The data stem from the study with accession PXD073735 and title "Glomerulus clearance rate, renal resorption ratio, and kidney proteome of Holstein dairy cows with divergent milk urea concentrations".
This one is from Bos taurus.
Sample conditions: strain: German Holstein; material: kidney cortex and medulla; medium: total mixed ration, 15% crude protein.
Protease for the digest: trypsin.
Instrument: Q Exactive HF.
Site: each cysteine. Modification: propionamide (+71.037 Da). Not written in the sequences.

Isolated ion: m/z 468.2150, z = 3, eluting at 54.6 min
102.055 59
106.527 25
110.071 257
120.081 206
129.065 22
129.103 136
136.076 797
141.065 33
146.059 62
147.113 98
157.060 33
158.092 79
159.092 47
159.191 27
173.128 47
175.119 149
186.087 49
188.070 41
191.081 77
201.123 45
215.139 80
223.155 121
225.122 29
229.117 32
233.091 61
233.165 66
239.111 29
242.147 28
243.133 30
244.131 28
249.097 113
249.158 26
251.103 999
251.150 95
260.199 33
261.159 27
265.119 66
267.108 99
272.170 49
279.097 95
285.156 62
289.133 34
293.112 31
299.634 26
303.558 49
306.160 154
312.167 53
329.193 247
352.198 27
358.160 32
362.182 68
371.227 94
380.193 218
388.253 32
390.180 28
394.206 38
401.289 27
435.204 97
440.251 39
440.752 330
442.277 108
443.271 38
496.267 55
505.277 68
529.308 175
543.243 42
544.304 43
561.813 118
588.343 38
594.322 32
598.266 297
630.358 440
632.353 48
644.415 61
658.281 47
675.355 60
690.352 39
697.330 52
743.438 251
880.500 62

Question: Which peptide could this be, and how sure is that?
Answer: NAVEEYVYEMR
Confidence: 0.99

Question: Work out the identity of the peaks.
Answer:
ion	m/z
imm(E)	102.055
imm(Y)	136.076
a2+	158.092
y1+	175.119
b2+	186.087
b3+	285.156
y2-NH3+	289.133
y4++	299.634
y2+	306.160
internal-VEE	358.160
y3+	435.204
b5+	543.243
y4+	598.266
y5+	697.330

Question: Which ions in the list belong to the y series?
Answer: y1, y2, y3, y4 and y5.

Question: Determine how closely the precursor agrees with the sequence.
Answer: Theoretical m/z = 468.2151, thus error = -0.2 ppm.

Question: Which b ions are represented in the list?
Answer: b2, b3 and b5.

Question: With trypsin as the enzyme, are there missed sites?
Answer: Count: 0.